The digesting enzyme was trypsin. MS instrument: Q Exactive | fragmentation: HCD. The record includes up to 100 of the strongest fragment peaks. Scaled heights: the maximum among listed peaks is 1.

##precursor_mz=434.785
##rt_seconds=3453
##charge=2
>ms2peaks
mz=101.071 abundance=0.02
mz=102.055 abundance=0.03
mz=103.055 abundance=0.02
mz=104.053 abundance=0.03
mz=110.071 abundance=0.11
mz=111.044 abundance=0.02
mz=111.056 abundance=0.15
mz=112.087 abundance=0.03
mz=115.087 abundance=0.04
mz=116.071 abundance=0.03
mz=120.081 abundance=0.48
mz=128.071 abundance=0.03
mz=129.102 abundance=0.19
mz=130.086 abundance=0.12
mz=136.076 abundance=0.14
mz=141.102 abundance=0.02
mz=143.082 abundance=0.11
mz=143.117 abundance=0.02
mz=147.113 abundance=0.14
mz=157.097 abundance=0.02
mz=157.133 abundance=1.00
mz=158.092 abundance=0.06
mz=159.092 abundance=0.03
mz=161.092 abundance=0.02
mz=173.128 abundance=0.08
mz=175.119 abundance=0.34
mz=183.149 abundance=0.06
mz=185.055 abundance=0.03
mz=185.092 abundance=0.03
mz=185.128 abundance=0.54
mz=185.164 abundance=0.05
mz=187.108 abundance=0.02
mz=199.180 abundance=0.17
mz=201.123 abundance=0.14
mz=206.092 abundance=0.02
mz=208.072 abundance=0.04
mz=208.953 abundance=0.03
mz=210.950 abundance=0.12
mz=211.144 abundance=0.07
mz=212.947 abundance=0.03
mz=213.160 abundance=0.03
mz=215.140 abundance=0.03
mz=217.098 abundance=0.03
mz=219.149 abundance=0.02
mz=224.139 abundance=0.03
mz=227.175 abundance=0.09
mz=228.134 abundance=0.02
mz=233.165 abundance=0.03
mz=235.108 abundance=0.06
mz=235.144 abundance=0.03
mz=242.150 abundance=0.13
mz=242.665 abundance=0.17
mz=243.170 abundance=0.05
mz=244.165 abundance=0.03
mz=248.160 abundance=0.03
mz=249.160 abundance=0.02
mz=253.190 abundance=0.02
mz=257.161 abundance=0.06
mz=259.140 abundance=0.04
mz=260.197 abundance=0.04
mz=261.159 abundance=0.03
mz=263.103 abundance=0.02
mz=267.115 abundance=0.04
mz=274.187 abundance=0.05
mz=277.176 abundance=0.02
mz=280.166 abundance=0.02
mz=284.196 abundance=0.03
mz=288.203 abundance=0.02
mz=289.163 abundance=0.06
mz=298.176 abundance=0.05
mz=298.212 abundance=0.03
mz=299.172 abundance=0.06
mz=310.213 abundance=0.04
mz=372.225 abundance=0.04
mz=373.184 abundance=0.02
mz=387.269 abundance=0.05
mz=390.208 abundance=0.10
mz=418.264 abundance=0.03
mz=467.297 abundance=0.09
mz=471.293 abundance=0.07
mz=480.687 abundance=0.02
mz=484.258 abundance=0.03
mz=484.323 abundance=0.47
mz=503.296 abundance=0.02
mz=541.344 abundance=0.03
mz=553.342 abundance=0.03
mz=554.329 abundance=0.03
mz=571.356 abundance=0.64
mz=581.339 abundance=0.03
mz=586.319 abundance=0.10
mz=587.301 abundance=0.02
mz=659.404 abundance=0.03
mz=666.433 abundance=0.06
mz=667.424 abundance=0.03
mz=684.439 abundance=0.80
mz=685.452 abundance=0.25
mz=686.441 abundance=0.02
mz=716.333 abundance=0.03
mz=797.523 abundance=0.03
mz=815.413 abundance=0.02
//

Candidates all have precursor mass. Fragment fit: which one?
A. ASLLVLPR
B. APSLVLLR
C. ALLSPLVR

C. Matched b and y ions per candidate: 4 for A, 3 for B and 10 for C.

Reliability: confident, 99%
What each peak is: 112.087: imm R-NH3 | 157.097: int SP-CO | 157.133: a(2) | 158.092: y(1)-NH3 | 173.128: int LS-CO | 175.119: y(1) | 183.149: int PL-CO | 185.092: int SP | 185.128: b(2) | 185.164: int LV-CO | 199.180: int LL-CO | 201.123: int LS | 211.144: int PL | 213.160: int LV | 227.175: int LL | 242.665: y(4)++ | 257.161: y(2)-NH3 | 274.187: y(2) | 277.176: y(5)-H2O++ | 280.166: int LSP-H2O | 298.176: int LSP | 298.212: b(3) | 310.213: int PLV | 387.269: y(3) | 467.297: y(4)-NH3 | 484.323: y(4) | 553.342: y(5)-H2O | 554.329: y(5)-NH3 | 571.356: y(5) | 666.433: y(6)-H2O | 684.439: y(6) | 797.523: y(7)